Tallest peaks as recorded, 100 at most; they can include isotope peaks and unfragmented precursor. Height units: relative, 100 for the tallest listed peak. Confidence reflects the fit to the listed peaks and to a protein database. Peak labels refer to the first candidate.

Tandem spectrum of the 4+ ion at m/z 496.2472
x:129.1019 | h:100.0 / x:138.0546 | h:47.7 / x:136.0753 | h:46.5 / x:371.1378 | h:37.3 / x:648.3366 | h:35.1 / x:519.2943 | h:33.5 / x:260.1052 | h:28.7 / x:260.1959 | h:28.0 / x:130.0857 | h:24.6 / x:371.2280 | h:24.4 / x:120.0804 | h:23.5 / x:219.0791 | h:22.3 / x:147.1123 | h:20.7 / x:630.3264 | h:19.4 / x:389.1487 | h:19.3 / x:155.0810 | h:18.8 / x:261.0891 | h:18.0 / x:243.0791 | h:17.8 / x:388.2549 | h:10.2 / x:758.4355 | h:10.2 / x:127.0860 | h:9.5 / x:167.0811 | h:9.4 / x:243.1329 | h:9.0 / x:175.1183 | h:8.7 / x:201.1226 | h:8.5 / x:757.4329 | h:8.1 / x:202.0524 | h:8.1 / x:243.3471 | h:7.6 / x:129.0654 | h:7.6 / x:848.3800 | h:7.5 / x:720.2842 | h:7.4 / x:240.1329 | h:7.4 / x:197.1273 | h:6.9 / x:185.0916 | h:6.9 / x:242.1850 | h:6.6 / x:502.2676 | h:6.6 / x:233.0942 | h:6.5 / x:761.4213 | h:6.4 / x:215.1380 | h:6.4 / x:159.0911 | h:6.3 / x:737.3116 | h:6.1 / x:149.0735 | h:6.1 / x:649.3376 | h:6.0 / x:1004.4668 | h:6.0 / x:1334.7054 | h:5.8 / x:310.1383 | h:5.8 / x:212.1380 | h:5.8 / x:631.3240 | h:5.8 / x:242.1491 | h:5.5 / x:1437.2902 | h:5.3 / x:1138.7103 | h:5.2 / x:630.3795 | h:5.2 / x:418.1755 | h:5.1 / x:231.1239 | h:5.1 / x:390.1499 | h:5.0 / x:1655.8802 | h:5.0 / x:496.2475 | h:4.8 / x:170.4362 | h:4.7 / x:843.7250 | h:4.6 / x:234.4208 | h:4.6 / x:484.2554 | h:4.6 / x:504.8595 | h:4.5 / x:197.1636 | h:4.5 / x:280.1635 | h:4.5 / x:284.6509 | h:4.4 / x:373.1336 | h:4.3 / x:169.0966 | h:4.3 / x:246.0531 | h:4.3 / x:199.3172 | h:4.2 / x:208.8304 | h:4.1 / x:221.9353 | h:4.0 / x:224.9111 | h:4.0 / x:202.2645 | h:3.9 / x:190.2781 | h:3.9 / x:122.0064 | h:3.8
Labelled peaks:
mz,ion
147.1123,y1 +K
260.1959,y2 +L
388.2549,y3 +Q
519.2943,y4 +M
648.3366,y5 +E
761.4213,y6 +L
219.0791,b2 +AM(+15.99)
720.2842,b6
848.3800,b7 +K
129.1019,y1-H2O
130.0857,y1-NH3
242.1850,y2-H2O
371.2280,y3-NH3
502.2676,y4-NH3
630.3264,y5-H2O
155.0810,b2-CH4SO
496.2475,precursor 4+
371.1378,EMQ-H2O internal
389.1487,EMQ internal
390.1499,EMQ internal isotope
631.3240,y5-H2O isotope
649.3376,y5 isotope
Possible identities: {"AM(+15.99)KDEEKMEILEMQLK": "99%"}
Error: +1.3 ppm | Intensity explained: 50% | Backbone bonds with an ion: 9 of 15 | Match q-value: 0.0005 | From protein: Tropomyosin alpha-4 chain (Tpm4, Q6IRU2) | Protein's organism: Mus musculus | Precursor neutral mass: 1980.960 Da

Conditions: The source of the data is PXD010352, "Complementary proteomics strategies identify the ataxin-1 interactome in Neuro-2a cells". The specimen is from Mus musculus. Conditions of this sample: strain: Neuro-2a; material: cell lysate pulldown; genotype: GFP-ataxin-1[85Q] expression; treatment: arsenite; dose: 300 uM; time: 1 h arsenite after 24 h transfection; extract: GFP-trap pulldown. enzyme=trypsin. Recorded on Q Exactive.